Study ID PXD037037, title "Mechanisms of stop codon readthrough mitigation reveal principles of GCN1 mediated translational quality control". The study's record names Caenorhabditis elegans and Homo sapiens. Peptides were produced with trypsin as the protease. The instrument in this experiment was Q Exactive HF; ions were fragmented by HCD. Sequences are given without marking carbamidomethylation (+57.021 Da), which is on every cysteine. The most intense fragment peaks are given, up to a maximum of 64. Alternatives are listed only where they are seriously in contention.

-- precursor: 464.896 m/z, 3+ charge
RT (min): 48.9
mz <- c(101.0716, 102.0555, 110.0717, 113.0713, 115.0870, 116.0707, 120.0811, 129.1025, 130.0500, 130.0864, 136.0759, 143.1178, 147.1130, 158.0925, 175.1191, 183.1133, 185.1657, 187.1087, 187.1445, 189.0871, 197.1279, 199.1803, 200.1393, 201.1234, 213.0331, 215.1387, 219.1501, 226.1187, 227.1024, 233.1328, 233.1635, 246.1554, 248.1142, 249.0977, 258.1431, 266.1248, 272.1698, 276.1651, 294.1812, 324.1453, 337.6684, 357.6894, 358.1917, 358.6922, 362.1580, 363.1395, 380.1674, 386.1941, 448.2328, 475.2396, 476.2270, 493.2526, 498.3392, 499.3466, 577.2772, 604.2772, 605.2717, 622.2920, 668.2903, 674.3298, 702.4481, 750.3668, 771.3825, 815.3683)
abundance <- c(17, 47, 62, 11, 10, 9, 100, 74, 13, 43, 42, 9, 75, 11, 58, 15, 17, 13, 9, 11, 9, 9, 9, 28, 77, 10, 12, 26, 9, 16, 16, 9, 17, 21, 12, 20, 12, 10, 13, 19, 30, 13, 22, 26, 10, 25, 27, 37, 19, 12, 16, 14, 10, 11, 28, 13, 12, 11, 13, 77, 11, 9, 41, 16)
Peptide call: QHNIEPPLCER (confident)
Modifications: only the fixed ones
Elemental formula: C58H93N19O19S
Intensity explained: 39%
Backbone bonds with an ion: 7 of 10
Measured neutral mass: 1391.666 Da
Order not fixed by the main ion series: Q1-H2, L8-E10
Assignments: a1 101.0716 | imm. E 102.0555 | imm. H 110.0717 | y1-NH3 158.0925 | y1 175.1191 | b2-H2O 248.1142 | b2-NH3 249.0977 | b2 266.1248 | y5++ 337.6684 | b3-H2O 362.1580 | b3-NH3 363.1395 | b3 380.1674 | y6++ 386.1941 | b4-H2O 475.2396 | b4-NH3 476.2270 | b4 493.2526 | y4 577.2772 | b5-NH3 605.2717 | b5 622.2920 | y5 674.3298 | y6 771.3825